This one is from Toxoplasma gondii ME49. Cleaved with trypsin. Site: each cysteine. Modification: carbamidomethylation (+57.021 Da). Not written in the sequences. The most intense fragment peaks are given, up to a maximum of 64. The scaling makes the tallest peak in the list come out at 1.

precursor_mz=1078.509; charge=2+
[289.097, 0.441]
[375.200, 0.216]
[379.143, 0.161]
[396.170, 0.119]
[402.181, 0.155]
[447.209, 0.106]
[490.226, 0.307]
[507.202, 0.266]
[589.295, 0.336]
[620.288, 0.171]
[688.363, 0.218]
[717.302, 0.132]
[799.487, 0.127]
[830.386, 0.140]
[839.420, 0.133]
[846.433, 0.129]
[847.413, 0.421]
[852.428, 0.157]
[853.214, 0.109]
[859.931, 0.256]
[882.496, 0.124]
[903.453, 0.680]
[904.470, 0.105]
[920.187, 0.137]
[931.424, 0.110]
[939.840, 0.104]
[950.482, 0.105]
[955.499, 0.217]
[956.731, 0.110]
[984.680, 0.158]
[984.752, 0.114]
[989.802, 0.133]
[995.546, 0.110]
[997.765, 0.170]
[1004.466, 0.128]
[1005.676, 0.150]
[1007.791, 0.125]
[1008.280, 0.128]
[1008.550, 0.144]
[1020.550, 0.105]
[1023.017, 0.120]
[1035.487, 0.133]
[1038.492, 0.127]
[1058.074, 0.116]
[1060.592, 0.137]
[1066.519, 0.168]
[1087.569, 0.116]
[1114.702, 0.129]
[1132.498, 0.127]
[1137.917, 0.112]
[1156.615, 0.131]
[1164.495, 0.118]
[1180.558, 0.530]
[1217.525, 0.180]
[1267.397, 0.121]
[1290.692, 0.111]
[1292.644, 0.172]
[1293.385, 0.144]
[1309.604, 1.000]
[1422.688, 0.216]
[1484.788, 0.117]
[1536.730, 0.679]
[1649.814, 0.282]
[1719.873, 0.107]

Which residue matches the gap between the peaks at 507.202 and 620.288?
Here the gap is 113.086, a match for leucine or isoleucine (L/I) with its residue mass of 113.084.

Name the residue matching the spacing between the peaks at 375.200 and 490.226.
Here the gap is 115.026, a match for aspartate (D) with its residue mass of 115.027.

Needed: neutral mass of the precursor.
From (m/z − 1.00728) × 2 we get 2155.003 Da.

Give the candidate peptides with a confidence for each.
AFCQINLENYGSAVVDAER
Reliability: firm, 99%

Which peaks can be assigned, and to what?
375.200 = y3 +AER | 490.226 = y4 +D | 589.295 = y5 +V | 688.363 = y6 +V | 846.433 = y8 +SA | 903.453 = y9 +G | 1066.519 = y10 +Y | 1180.558 = y11 +N | 1309.604 = y12 +E | 1422.688 = y13 +L | 1536.730 = y14 +N | 1649.814 = y15 +I | 379.143 = b3 +AFC | 507.202 = b4 +Q | 620.288 = b5 +I | 847.413 = b7 +NL | 717.302 = b6-NH3 | 830.386 = b7-NH3 | 289.097 = internal CQ | 402.181 = internal CQI